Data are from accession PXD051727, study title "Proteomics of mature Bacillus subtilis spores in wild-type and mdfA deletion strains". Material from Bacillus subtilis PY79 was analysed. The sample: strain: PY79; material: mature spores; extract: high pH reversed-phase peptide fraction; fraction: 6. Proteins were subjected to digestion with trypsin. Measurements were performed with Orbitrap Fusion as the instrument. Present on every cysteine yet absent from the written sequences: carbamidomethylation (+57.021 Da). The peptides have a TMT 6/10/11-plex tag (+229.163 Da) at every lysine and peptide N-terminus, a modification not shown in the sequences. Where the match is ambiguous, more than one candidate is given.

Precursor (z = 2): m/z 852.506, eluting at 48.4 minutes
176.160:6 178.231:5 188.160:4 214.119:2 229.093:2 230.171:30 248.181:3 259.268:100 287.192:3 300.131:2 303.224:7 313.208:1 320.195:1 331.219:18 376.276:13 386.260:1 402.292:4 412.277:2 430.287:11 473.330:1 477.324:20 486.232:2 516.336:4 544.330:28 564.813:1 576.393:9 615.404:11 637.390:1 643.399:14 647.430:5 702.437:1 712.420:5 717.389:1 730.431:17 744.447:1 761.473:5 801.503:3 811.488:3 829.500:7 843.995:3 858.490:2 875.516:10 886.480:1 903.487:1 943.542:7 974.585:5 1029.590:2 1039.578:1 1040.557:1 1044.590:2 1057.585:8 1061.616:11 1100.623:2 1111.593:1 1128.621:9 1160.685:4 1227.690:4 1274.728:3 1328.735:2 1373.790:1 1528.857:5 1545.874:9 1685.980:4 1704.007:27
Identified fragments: {"int(VN)": 214.119, "int(NN)": 229.093, "cleaved tag": 230.171, "int(NNA)": 300.131, "a1": 303.224, "b1": 331.219, "y1": 376.276, "a2": 402.292, "b2-H2O": 412.277, "b2": 430.287, "y2": 477.324, "a3": 516.336, "b3": 544.330, "y3": 576.393, "a4": 615.404, "b4": 643.399, "y4": 647.430, "a5": 702.437, "b5-H2O": 712.420, "b5": 730.431, "y5-NH3": 744.447, "y5": 761.473, "a6": 801.503, "b6-H2O": 811.488, "b6": 829.500, "precursor-NH3^2+": 843.995, "y6-NH3": 858.490, "y6": 875.516, "b7": 943.542, "y7": 974.585, "a8": 1029.590, "b8-H2O": 1039.578, "b8-NH3": 1040.557, "y8-NH3": 1044.590, "b8": 1057.585, "y8": 1061.616, "a9": 1100.623, "b9-NH3": 1111.593, "b9": 1128.621, "y9": 1160.685, "b10": 1227.690, "y10": 1274.728, "b11": 1328.735, "y11": 1373.790, "precursor": 1704.007}
Peptide matches:
- TVNVSVNNAVTK (almost certain)
Modifications: only the fixed ones
Formula: C68[13C]8H132N18[15N]2O23
Intensity explained: 69%
Bond coverage: 11 of 11
Protein: Uncharacterized serine protease YyxA (yyxA, P39668)
Position in protein: 69-80
Precursor neutral mass: 1702.997 Da
Residues the ladder does not order: none